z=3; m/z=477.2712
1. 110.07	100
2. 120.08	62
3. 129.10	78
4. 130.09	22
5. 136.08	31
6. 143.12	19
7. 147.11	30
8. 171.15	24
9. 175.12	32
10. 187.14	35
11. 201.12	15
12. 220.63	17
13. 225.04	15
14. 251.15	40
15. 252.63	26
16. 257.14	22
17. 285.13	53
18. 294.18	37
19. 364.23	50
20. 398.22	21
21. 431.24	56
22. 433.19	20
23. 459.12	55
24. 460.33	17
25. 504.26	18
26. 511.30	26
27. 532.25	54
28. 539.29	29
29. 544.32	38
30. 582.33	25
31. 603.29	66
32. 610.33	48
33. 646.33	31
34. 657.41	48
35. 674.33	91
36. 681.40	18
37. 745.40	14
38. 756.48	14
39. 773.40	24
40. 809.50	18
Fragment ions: y1 = 147.11, y2 = 294.18, y3 = 431.24, y4 = 544.32, y5 = 657.41, y6 = 756.48, b3 = 433.19, b4 = 532.25, b5 = 603.29, b6 = 674.33, b7 = 773.40, y1-18 = 129.10, y1-17 = 130.09, b5-64 = 539.29, b6-64 = 610.33, a4 = 504.26, a6 = 646.33, a7 = 745.40, internal-LH = 251.15, internal-HF-28 = 257.14, internal-HF = 285.13, internal-LLH = 364.23, internal-LHF = 398.22, internal-LLHF = 511.30, imm(H) = 110.07, imm(F) = 120.08
Possible sequences:
1. M[Oxidation]REVAAVLLHFK (0.99)
Modified residues: oxidation on M1 | Molecular formula: C65H108N18O16S | Monoisotopic mass: 1428.7911 Da | Error: +0.4 ppm | Bond coverage: 9 of 11 | Protein: Exocyst complex component 5 (EXOC5, O00471) | Position in protein: 212-223 | Protein's organism: Homo sapiens

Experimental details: Organism of origin: Homo sapiens. Proteins were digested with trypsin. Fragmented by HCD.